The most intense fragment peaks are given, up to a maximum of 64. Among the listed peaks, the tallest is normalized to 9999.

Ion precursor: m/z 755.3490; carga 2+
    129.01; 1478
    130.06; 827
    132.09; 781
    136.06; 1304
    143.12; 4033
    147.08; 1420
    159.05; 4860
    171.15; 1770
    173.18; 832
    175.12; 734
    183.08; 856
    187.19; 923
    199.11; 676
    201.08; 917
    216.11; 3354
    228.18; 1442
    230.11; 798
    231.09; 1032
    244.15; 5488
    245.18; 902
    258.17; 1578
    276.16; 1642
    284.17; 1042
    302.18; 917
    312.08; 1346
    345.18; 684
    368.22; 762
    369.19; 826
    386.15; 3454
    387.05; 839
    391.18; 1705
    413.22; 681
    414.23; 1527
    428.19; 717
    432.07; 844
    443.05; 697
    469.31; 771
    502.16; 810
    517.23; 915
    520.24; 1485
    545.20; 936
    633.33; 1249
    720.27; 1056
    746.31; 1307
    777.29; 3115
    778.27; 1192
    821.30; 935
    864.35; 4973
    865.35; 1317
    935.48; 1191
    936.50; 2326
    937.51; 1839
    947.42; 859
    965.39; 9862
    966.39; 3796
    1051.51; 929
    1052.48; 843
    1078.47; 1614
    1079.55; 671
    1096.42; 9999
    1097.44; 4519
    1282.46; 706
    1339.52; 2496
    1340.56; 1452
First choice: GIGWMTSGSLEDEK, probability 99%
Mods: none; Matched intensity: 68%; Backbone bonds with an ion: 12 of 13; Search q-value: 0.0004; Precursor neutral mass: 1508.683 Da
Explained peaks:
129.01 → y(1)-H2O
143.12 → a(2)
147.08 → y(1)
159.05 → immonium W
171.15 → b(2)
228.18 → b(3)
258.17 → y(2)-H2O
276.16 → y(2)
386.15 → a(4)
391.18 → y(3)
414.23 → b(4)
502.16 → y(4)-H2O
517.23 → a(5)
520.24 → y(4)
545.20 → b(5)
633.33 → y(5)
720.27 → y(6)
746.31 → p-H2O 2+
777.29 → y(7)
778.27 → y(7) isotope
864.35 → y(8)
865.35 → y(8) isotope
947.42 → y(9)-H2O
965.39 → y(9)
966.39 → y(9) isotope
1078.47 → y(10)-H2O
1079.55 → y(10)-H2O isotope
1096.42 → y(10)
1097.44 → y(10) isotope
1282.46 → y(11)
1339.52 → y(12)
1340.56 → y(12) isotope

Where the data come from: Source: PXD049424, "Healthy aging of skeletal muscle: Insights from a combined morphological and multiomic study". The sample was sourced from Homo sapiens. Conditions of this sample: material: skeletal muscle biopsy; clinical group: healthy (no neuromuscular disorder); extract: whole tissue protein lysate, tryptic digest. The proteins underwent trypsin digestion. Instrument used: Orbitrap Fusion Lumos. Fragmentation used: HCD. Low-resolution MS/MS; allow 0.5 m/z on fragment masses.